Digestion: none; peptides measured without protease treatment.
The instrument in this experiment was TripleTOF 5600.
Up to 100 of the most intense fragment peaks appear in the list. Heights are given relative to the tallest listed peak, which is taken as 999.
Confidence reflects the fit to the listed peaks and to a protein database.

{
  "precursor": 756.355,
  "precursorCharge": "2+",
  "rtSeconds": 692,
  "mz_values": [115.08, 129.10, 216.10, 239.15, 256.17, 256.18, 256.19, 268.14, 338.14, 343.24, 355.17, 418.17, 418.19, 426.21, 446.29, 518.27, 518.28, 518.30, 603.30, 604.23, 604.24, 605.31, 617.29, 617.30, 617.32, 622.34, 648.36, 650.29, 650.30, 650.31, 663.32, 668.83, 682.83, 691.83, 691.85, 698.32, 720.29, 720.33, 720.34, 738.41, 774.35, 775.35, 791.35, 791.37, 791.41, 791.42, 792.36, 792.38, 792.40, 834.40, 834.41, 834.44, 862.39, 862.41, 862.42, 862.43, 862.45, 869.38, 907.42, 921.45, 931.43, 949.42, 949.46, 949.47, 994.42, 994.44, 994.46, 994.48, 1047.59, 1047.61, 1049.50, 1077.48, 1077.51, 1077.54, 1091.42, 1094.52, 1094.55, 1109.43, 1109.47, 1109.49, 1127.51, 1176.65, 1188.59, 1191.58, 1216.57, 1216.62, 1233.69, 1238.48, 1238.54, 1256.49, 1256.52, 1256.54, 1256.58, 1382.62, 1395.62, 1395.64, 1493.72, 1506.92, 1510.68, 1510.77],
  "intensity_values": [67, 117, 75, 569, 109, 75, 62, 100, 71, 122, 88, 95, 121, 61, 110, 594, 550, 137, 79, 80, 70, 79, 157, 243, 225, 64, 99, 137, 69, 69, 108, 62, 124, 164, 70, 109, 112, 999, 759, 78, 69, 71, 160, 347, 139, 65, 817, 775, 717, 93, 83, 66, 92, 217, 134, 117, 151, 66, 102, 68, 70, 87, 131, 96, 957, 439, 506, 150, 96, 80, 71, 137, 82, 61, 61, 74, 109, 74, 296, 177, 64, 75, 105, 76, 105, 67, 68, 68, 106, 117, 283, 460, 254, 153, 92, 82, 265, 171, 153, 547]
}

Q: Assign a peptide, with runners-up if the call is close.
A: VRFDSDAASQRME (high, 99%)

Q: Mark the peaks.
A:
720.33: b6
994.42: y9
792.36: y7
518.27: b4
239.15: b2-NH3
791.37: b7
1109.47: y10
1256.52: y11
617.30: b11²⁺
862.41: b8
650.29: y5
682.83: b12²⁺
698.32: y12-NH3²⁺
1238.54: y11-H2O
1216.57: b11-NH3
907.42: y8
418.17: y3-NH3
1395.62: y12-NH3
949.42: b9
834.41: a8
1077.51: b10
605.31: b5
256.18: b2
775.35: y7-NH3
1049.50: a10
931.43: b9-H2O
774.35: b7-NH3
921.45: a9
1091.42: y10-H2O

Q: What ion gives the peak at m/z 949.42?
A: m/z 949.42 corresponds to b9, i.e. the first 9 residues (VRFDSDAAS), charge 1+.

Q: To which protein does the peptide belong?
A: HLA class I histocompatibility antigen, A alpha chain (HLA-A, P04439), residues 58 to 70.